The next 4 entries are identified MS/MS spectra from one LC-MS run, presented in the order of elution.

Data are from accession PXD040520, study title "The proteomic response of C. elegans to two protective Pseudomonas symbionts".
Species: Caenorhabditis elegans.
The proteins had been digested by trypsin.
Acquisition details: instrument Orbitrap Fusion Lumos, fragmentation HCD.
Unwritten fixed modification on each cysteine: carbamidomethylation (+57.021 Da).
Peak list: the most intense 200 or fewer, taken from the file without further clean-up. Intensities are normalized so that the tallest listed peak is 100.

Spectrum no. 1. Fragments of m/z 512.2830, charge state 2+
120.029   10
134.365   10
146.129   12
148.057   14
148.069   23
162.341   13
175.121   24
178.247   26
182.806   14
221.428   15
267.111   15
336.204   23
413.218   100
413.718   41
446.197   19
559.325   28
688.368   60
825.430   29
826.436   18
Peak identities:
175.12: y1
559.33: y5
688.37: y6
825.43: y7
413.22: y7^2
336.20: b3
267.11: internal HE
413.72: y7^2+i
826.44: y7+i
Possible identities:
1. VVHEAAIER | 0.99

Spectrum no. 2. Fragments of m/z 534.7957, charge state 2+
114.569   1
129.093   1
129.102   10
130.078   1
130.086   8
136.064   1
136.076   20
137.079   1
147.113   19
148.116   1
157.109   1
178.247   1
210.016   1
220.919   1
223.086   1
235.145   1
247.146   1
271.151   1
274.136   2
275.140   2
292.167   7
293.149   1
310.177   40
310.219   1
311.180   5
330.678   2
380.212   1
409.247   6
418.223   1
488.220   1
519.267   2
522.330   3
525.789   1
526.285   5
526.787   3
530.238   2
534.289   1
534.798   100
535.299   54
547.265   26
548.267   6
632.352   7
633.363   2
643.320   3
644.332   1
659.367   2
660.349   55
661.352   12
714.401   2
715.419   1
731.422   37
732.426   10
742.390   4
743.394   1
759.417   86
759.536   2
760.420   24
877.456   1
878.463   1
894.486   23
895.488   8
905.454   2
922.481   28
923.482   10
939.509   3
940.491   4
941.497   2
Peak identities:
147.11: y1
310.18: y2
409.25: y3
522.33: y4
271.15: b2
418.22: b3
547.27: b4
274.14: b4^2
660.35: b5
330.68: b5^2
759.42: b6
380.21: b6^2
922.48: b7
129.10: y1-H2O
130.09: y1-NH3
292.17: y2-H2O
293.15: y2-NH3
530.24: b4-NH3
643.32: b5-NH3
742.39: b6-NH3
905.45: b7-NH3
519.27: a4
632.35: a5
731.42: a6
894.49: a7
525.79: parent-H2O^2
526.29: parent-NH3^2
534.80: parent^2
136.08: immonium Y
137.08: immonium Y+i
148.12: y1+i
311.18: y2+i
526.79: parent-NH3^2+i
535.30: parent^2+i
548.27: b4+i
661.35: b5+i
732.43: a6+i
743.39: b6-NH3+i
760.42: b6+i
895.49: a7+i
923.48: b7+i
Possible identities:
1. RNFEIVYK | 0.99

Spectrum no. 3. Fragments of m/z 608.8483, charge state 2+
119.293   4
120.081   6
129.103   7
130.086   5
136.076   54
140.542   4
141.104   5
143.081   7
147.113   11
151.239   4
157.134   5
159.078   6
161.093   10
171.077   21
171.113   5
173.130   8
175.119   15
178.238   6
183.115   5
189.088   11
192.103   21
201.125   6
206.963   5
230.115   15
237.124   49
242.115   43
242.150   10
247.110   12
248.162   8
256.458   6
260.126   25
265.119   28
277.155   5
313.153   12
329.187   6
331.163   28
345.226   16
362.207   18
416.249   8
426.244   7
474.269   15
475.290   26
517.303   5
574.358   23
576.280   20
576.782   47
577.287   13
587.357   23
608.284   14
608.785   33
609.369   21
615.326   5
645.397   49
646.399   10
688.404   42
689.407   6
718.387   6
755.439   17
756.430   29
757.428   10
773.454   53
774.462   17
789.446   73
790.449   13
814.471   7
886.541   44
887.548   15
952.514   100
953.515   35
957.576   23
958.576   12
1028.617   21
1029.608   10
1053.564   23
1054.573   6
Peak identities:
147.11: y1
248.16: y2
362.21: y3
475.29: y4
574.36: y5
645.40: y6
773.45: y7
886.54: y8
957.58: y9
1028.62: y10
189.09: b2
260.13: b3
331.16: b4
129.10: y1-H2O
130.09: y1-NH3
755.44: y7-H2O
756.43: y7-NH3
171.08: b2-H2O
242.12: b3-H2O
313.15: b4-H2O
952.51: b10-NH3
1053.56: b11-NH3
161.09: a2
143.08: internal AA
159.08: internal SA
171.11: internal AV
230.12: internal SAA
242.15: internal LQ
646.40: y6+i
757.43: y7-NH3+i
774.46: y7+i
887.55: y8+i
953.52: b10-NH3+i
958.58: y9+i
1054.57: b11-NH3+i
Possible identities:
1. TSAALQAVLNTK | 0.99

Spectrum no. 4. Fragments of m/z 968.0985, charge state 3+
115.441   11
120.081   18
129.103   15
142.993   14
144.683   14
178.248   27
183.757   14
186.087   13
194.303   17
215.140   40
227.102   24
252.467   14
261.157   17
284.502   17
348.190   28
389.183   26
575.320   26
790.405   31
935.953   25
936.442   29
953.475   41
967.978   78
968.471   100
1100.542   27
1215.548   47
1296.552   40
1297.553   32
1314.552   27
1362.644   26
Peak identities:
261.16: y2
348.19: y3
575.32: y5
790.41: y7
953.48: y8
1100.54: y9
1215.55: y10
1362.64: y11
1314.55: b11
129.10: y1-H2O
936.44: y8-NH3
1296.55: b11-H2O
215.14: a2
227.10: internal PE
120.08: immonium F
1297.55: b11-H2O+i
Possible identities:
1. ELSDFENHLDNPEFDFYNTNLSNK | 0.90